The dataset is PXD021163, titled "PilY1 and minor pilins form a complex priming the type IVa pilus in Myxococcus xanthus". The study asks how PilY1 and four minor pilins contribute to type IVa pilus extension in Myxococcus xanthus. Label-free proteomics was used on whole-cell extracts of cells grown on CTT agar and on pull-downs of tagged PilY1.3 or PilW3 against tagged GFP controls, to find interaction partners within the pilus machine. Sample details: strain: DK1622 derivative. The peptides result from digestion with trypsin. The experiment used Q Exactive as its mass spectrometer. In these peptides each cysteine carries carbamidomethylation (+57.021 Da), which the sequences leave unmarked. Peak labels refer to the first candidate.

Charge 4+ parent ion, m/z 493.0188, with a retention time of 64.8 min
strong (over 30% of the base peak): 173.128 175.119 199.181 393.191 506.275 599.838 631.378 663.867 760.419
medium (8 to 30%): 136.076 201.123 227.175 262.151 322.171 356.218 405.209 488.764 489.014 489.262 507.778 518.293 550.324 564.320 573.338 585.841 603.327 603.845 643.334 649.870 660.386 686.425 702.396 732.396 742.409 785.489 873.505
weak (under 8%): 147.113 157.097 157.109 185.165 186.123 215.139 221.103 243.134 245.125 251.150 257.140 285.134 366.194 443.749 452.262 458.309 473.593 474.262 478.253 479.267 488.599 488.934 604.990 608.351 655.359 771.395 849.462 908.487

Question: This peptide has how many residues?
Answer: Length: 16 residues.

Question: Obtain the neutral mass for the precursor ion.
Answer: A neutral mass of 1968.046 Da follows from (m/z − 1.00728) × 4.

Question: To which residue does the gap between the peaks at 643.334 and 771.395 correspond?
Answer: Spacing 128.061 -> glutamine (Q), residue mass 128.059.

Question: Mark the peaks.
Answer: 175.119 (y1 +R), 262.151 (y2 +S), 393.191 (y3 +M), 506.275 (y4 +L), 643.334 (y5 +H), 322.171 (y5²⁺), 771.395 (y6 +Q), 604.990 (y15³⁺), 443.749 (b7²⁺), 507.778 (b8²⁺ +Q), 564.320 (b9²⁺ +L), 599.838 (b10²⁺ +A), 663.867 (b11²⁺ +Q), 732.396 (b12²⁺ +H), 488.599 (b12³⁺), 157.109 (y1-H2O), 245.125 (y2-NH3), 655.359 (b11-NH3²⁺), 488.764 (precursor-NH3⁴⁺), 251.150 (int. HL), 136.076 (imm Y), 488.934 (b12³⁺ isotope), 489.014 (precursor-NH3⁴⁺ isotope), 489.262 (precursor-NH3⁴⁺ 2nd isotope)

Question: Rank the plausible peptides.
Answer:
  RPYERIAQLAQHLMSR | 0.99
Probably mixed in: LLELLTER, charge 2, m/z 493.80; its peaks: 227.175 (b2), 356.218 (b3), 405.209 (y3), 518.293 (y4), 631.378 (y5), 760.419 (y6), 873.505 (y7)